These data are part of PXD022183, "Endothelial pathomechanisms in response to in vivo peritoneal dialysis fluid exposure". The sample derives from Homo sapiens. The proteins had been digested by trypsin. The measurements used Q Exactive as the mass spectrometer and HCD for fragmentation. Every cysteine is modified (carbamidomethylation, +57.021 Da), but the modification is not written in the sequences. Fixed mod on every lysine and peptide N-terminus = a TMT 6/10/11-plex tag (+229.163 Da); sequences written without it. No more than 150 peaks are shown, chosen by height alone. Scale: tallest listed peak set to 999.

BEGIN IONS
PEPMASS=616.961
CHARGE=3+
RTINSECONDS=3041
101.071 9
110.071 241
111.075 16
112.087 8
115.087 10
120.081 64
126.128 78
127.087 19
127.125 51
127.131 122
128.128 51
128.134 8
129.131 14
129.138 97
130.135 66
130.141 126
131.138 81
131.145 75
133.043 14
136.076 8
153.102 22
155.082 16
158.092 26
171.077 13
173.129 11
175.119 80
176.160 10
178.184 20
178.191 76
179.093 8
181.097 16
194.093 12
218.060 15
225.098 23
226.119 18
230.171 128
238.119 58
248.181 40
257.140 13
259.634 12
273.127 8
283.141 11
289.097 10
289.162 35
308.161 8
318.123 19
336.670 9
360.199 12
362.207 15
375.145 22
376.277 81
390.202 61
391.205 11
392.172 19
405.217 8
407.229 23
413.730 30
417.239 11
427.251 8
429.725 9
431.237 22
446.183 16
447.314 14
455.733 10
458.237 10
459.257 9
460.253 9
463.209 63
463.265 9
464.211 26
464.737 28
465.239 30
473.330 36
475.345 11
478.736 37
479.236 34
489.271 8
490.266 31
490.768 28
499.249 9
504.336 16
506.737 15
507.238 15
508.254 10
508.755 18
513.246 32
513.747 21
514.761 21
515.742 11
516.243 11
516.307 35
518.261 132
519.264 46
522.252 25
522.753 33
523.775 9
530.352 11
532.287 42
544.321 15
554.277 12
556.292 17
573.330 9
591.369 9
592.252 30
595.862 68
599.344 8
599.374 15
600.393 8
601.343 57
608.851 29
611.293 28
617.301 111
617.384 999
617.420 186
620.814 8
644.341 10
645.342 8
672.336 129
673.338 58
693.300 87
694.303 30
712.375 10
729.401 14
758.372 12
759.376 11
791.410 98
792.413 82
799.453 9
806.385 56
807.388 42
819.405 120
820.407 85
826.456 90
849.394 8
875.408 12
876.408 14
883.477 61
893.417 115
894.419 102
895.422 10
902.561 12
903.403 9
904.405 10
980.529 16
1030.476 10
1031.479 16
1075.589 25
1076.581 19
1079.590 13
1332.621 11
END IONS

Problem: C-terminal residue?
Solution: Arginine, R.

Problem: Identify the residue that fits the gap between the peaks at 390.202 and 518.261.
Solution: A gap of 128.059 fits glutamine (Q), residue mass 128.059.

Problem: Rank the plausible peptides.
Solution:
#1 CQPGFHSLTEAGCR, probability 0.99

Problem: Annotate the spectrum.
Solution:
ion	m/z
immonium H	110.071
b2	518.261
b4	672.336
intact tag	230.171
reporter	130.141
reporter	127.131
b5	819.405
y8	893.417
y8+i	894.419
a5	791.410
reporter	129.138
y6	693.300
b5+i	820.407
a5+i	792.413
reporter	131.138
y1	175.119
reporter	126.128
reporter	131.145
reporter	130.135
immonium F	120.081
y4	463.209
b1	390.202
b4+i	673.338
y7	806.385
reporter	128.128
reporter	127.125
b2+i	519.264
y7+i	807.388
b6^2	478.736
b6^2+i	479.236
b7-H2O^2	513.246
a2	490.266
y5	592.252
y6+i	694.303
precursor-NH3^3	611.293
y1-NH3	158.092
y4+i	464.211
b7^2	522.252
int HS	225.098
y3-NH3	375.145
b7-H2O^2+i	513.747
y3	392.172
int PG-CO	127.087
y2-NH3	318.123
int QP	226.119
y4-NH3	446.183
int PG	155.082
immonium H+i	111.075
y9-H2O^2	506.737
y9-H2O^2+i	507.238
a1	362.207
int GC	218.060
reporter	129.131
immonium C(cam)	133.043
y8-H2O	875.408
b1+i	391.205
int QPG	283.141
y9^2	515.742
y9^2+i	516.243
y8+2i	895.422
y9	1030.476
a4	644.341
int AGC	289.097
immonium Q	101.071
reporter	128.134
a4+i	645.342
immonium R-NH3	112.087

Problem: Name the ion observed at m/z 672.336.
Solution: The peak at m/z 672.336 is b4: the first 4 residues (CQPG), charge 1+.

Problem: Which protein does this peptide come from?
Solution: Laminin subunit gamma-1 (LAMC1, P11047), residues 430 to 443.

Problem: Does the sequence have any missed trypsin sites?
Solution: There are none.

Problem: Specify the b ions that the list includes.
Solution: b1, b2, b4, b5, b6 and b7.